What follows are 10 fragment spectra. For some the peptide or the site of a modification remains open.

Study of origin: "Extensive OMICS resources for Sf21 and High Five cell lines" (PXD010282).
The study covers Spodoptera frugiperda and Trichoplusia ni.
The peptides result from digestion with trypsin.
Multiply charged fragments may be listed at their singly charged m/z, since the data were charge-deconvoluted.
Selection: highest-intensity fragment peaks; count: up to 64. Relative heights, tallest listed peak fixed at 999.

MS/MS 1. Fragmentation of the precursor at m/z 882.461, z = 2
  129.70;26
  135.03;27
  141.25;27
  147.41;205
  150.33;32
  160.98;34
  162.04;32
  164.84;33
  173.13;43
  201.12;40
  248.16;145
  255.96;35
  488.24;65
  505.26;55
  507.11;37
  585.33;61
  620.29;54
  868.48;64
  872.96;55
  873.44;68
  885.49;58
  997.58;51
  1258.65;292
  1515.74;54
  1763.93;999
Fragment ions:
- y2, 248.16
- y4, 505.26
- y5, 620.29
- b2, 201.12
- b5, 585.33
- b7, 868.48
- b10, 1258.65
- b12, 1515.74
- y4-17, 488.24
- a2, 173.13
- parent-18(2+), 872.96
- parent-17(2+), 873.44
What it could be:
* VTLDRPWKFDQETK isolated at M+1 - 0.90
PTMs: none
Molecular formula: C80H123N21O24
Explained intensity: 38%
Bond coverage: 6 of 13

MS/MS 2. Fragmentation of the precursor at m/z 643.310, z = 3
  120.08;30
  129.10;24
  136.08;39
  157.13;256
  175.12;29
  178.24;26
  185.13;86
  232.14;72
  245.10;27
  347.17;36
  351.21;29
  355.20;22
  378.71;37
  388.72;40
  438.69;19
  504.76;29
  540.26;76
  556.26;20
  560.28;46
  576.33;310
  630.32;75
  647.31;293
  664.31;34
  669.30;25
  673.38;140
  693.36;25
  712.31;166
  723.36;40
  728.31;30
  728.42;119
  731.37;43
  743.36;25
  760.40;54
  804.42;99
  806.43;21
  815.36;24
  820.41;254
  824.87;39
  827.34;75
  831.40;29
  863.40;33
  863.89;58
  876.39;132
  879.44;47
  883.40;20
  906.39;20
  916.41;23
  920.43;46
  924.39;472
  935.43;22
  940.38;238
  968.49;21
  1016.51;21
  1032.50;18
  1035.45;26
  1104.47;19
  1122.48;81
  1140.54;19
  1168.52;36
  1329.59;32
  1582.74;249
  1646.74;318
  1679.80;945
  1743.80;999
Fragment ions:
- y1, 175.12
- y2, 232.14
- y3, 347.17
- y5, 560.28
- y6, 647.31
- y7, 760.40
- y8, 920.43
- y9, 1035.45
- y10, 1122.48
- b3, 355.20
- b7, 693.36
- b8, 806.43
- b10(2+), 504.76
- b11, 1168.52
- y7-17, 743.36
- y10-18, 1104.47
- a11, 1140.54
What it could be:
* PKEPGPSISDC(+57.02)ISNVDGR - 0.90
PTMs: carbamidomethylation on C11
Molecular formula: C79H130N24O30S
Explained intensity: 13%
Bond coverage: 11 of 17
Source protein: Charged multivesicular body protein 5 (LOC113500418, A0A7E5W941)
Taxon: Trichoplusia ni

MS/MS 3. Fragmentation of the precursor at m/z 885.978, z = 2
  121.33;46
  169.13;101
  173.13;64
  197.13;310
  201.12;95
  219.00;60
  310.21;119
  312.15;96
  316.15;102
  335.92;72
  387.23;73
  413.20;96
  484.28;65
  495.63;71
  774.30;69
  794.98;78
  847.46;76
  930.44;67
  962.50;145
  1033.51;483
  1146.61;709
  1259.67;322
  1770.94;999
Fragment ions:
- y8, 847.46
- y10, 1033.51
- y11, 1146.61
- b2, 201.12
- b3, 316.15
- b4, 413.20
- a2, 173.13
- parent, 1770.94
- PV-28 internal, 169.13
- PV internal, 197.13
- PVI internal, 310.21
- DPV internal, 312.15
What it could be:
* SLDPVILADASSDLNIK - 0.90
PTMs: none
Molecular formula: C77H131N19O28
Explained intensity: 75%
Bond coverage: 6 of 16
Source protein: Ubiquitin-like modifier-activating enzyme ATG7 (LOC113503546, A0A7E5WKR8)
Taxon: Trichoplusia ni

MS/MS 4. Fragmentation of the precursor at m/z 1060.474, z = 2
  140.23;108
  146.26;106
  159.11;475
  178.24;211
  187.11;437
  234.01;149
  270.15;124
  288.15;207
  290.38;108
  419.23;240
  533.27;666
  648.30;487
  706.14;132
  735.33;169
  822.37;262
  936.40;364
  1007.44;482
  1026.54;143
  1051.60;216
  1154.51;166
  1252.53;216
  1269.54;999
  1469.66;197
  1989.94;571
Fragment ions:
- y4, 419.23
- y5, 533.27
- y6, 648.30
- y7, 735.33
- y8, 822.37
- y9, 936.40
- y10, 1007.44
- y11, 1154.51
- y12, 1269.54
- y14, 1469.66
- b2, 187.11
- b3, 288.15
- y12-17, 1252.53
- b3-18, 270.15
- a2, 159.11
What it could be:
* SVTDFTSIDFANSSN(+0.98)NSQGK - 0.90
* SVTDFTSIDFANSSNN(+0.98)SQGK - 0.05
PTMs: deamidation on N15
Molecular formula: C88H134N24O37
Explained intensity: 76%
Bond coverage: 12 of 19
Source protein: DNA-(apurinic or apyrimidinic site) endonuclease (LOC113508536, A0A7E5X477)
Taxon: Trichoplusia ni

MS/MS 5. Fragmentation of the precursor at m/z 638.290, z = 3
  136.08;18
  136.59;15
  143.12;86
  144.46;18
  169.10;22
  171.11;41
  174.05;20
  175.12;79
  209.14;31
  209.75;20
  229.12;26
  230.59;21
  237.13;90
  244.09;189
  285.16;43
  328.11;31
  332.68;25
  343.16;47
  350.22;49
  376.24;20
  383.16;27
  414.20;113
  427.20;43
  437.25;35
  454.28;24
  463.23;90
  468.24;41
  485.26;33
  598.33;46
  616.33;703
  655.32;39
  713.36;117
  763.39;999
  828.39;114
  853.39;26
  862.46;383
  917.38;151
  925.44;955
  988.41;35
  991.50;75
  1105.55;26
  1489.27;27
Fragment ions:
- y1, 175.12
- y4, 598.33
- y5, 713.36
- y6, 828.39
- y7, 925.44
- y7(2+), 463.23
- b2, 237.13
- b3, 350.22
- b4, 437.25
- b5, 655.32
- b7, 917.38
- b8, 988.41
- b7-64, 853.39
- a2, 209.14
- PDD internal, 328.11
- imm Y, 136.08
What it could be:
* HVISW(+31.99)M(+15.99)DAPDDLYFR - 0.90
PTMs: dioxidation on W5 and oxidation on M6
Molecular formula: C86H121N21O27S
Explained intensity: 38%
Bond coverage: 10 of 14

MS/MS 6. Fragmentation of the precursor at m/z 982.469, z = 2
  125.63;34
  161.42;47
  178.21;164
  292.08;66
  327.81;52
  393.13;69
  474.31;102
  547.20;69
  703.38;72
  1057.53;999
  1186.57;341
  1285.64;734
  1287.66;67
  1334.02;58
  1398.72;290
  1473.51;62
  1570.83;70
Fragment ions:
- y4, 474.31
- y6, 703.38
- y10, 1057.53
- y11, 1186.57
- y12, 1285.64
- y13, 1398.72
- y15, 1570.83
- b2, 292.08
- b3, 393.13
- b5-18, 547.20
What it could be:
* MC(+57.02)TATIVEPAADNDTVVR isolated at M+1 - 0.90
PTMs: carbamidomethylation on C2
Molecular formula: C80H135N23O30S2
Explained intensity: 85%
Bond coverage: 8 of 17
Source protein: Integrator complex subunit 4 (LOC113492844, A0A7E5VDK8)
Taxon: Trichoplusia ni

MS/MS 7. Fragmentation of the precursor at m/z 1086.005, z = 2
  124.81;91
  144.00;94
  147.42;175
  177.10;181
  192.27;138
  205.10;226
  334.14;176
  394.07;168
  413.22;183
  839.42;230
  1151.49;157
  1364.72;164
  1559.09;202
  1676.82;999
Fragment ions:
- y3, 413.22
- y15, 1676.82
- b2, 205.10
- b3, 334.14
- a2, 177.10
What it could be:
* GFEC(+57.02)PSEGSSGHLLLWHEK isolated at M+1 - 0.60
* anything else - 0.40

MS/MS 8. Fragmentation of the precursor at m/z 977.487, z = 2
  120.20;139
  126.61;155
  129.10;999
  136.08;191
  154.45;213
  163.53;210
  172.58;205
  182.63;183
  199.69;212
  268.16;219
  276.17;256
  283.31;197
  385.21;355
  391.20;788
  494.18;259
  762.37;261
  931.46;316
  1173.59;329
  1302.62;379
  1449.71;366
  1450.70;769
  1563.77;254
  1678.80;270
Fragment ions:
- y7, 931.46
- y9, 1173.59
- y10, 1302.62
- y11, 1449.71
- b2, 276.17
- b3, 391.20
- y1-18, 129.10
- b6-18, 762.37
- imm Y, 136.08
What it could be:
* FKDIFEEIYQSDYKK isolated at M+1 - 0.90
PTMs: none
Molecular formula: C92H133N19O28
Explained intensity: 52%
Bond coverage: 6 of 14

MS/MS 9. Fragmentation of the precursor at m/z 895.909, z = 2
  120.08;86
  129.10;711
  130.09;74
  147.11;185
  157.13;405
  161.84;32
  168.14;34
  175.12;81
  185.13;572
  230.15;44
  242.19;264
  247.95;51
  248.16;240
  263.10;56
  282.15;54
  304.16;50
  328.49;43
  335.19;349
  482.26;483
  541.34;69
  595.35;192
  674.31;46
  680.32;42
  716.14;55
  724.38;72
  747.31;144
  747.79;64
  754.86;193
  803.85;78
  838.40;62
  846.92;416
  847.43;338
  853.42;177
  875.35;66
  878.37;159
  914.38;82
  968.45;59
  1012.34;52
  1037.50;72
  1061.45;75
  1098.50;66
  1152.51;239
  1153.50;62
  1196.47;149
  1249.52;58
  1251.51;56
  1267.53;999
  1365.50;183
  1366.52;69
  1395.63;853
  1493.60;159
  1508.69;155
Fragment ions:
- y1, 147.11
- y2, 248.16
- y3, 335.19
- y4, 482.26
- y5, 595.35
- y6, 724.38
- y7, 853.42
- y8, 968.45
- y11, 1365.50
- y12, 1493.60
- y12(2+), 747.31
- y13(2+), 803.85
- b2, 185.13
- b5, 541.34
- b10, 1196.47
- y1-18, 129.10
- y1-17, 130.09
- y2-18, 230.15
- y9-98, 1037.50
- y10-98, 1152.51
- y11-98, 1267.53
- y12-98, 1395.63
- y13-98, 1508.69
- y13-98(2+), 754.86
- b10-98, 1098.50
- a2, 157.13
- parent-98(2+), 846.92
- IK internal, 242.19
- imm F, 120.08
What it could be:
* AIIKDDS(+79.97)DEEIFSTK - 0.95
PTMs: phosphorylation on S7
Molecular formula: C74H120N17O32P
Explained intensity: 82%
Bond coverage: 12 of 14
Source protein: Replication factor C subunit 1 (LOC113492940, A0A7E5VDX1)
Taxon: Trichoplusia ni

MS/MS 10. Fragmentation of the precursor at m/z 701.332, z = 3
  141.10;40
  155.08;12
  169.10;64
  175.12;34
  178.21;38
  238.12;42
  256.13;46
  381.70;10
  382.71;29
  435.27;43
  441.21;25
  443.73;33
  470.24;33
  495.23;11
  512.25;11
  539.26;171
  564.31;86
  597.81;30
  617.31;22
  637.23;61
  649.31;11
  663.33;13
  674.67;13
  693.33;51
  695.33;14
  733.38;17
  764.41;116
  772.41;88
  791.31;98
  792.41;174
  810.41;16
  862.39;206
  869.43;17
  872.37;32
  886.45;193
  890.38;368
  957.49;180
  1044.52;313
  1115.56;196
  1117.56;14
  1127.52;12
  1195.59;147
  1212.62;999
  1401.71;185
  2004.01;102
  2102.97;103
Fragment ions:
- y1, 175.12
- y3, 435.27
- y4, 564.31
- y6, 772.41
- y7, 886.45
- y7(2+), 443.73
- y8, 957.49
- y9, 1044.52
- y10, 1115.56
- y11, 1212.62
- y14(2+), 733.38
- b4, 470.24
- b5, 637.23
- b7, 791.31
- b8, 890.38
- y7-17, 869.43
- y11-17, 1195.59
- y11-18(2+), 597.81
- b5-98, 539.26
- b7-98, 693.33
- b8-18, 872.37
- a8, 862.39
- parent-18(3+), 695.33
- PA-28 internal, 141.10
- PG internal, 155.08
- PA internal, 169.10
- PAS-18 internal, 238.12
- PAS internal, 256.13
- PASAN internal, 441.21
- PASANA internal, 512.25
What it could be:
* TPRDS(+79.97)PGVPASANAHELFR - 0.98
PTMs: phosphorylation on S5
Molecular formula: C87H137N28O31P
Explained intensity: 81%
Bond coverage: 12 of 18